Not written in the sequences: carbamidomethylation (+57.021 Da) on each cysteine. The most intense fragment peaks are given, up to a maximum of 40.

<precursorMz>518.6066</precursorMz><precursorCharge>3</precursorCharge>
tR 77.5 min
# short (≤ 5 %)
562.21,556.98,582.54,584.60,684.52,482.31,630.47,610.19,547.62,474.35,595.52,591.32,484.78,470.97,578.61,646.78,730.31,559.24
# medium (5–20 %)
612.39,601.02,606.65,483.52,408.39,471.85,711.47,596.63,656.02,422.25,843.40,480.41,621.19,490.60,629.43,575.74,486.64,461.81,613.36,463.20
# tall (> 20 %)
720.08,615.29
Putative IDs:
- DAYHNELVIRVQP (very high)
Molecular formula: C69H108N20O21
Precursor mass error: -1.2 ppm
Bonds covered: 7 of 12
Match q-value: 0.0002
Observed mass: 1552.798 Da
Residues whose order the peaks leave open: D1-A2, Y3-N5, I9-R10, Q12-P13
Fragment annotation: 720.08 is y12^2 or b12^2, 612.39 is y5, 601.02 is b5, 606.65 is b10^2, 471.85 is b8^2, 711.47 is y6, 656.02 is b11^2, 422.25 is b7^2, 843.40 is b7, 613.36 is y5 13C, 684.52 is y11^2, 730.31 is b6

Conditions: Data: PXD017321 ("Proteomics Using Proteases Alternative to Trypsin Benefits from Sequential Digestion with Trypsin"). Organism of origin: Schizosaccharomyces pombe OY26. Conditions of this sample: strain: oy26; material: whole cell lysate; extract: in-gel digest with AspN. Proteolytic enzyme: Asp-N. The instrument was LTQ Orbitrap Elite, and the fragmentation method was CID. The fragment scans are low resolution (about ±0.5 m/z).